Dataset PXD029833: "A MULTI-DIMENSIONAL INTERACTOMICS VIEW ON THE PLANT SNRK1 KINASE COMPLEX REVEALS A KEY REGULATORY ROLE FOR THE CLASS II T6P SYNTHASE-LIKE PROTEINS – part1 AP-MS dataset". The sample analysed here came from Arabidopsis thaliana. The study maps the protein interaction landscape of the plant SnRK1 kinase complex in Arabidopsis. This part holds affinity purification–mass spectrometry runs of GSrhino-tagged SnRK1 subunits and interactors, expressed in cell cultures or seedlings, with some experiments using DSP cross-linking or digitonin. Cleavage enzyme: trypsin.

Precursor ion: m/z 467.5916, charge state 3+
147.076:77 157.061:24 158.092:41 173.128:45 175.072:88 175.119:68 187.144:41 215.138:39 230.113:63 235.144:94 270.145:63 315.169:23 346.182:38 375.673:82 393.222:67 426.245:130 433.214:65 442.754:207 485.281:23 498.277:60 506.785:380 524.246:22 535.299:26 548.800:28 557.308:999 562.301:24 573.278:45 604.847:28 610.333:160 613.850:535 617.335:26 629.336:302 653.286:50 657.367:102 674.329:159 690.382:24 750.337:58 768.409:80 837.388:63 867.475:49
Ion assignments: y11(2+) at 557.308; y12(2+) at 613.850; y10(2+) at 506.785; y7 at 629.336; y9(2+) at 442.754; y13(2+) at 657.367; b2 at 175.072; y8-NH3 at 768.409; a2 at 147.076; y1 at 175.119; y8(2+) at 393.222; y5 at 433.214; int. TQ at 230.113; b3-H2O at 270.145; y9-NH3 at 867.475; y1-NH3 at 158.092; int. LT-CO at 187.144; int. LT at 215.138; y4 at 346.182; y11-NH3(2+) at 548.800; y12-H2O(2+) at 604.847; b2-H2O at 157.061; int. TQVR at 485.281; y7(2+) at 315.169
Candidates, best first:
1. SSLTQVRPVSGGGR (very strong)
Molecular formula: C57H101N21O20
Theoretical neutral mass: 1399.7532 Da
Intensity explained: 76%
Cleavages seen: 10 of 13
Observed mass: 1399.753 Da
Order not fixed by the main ion series: P8-V9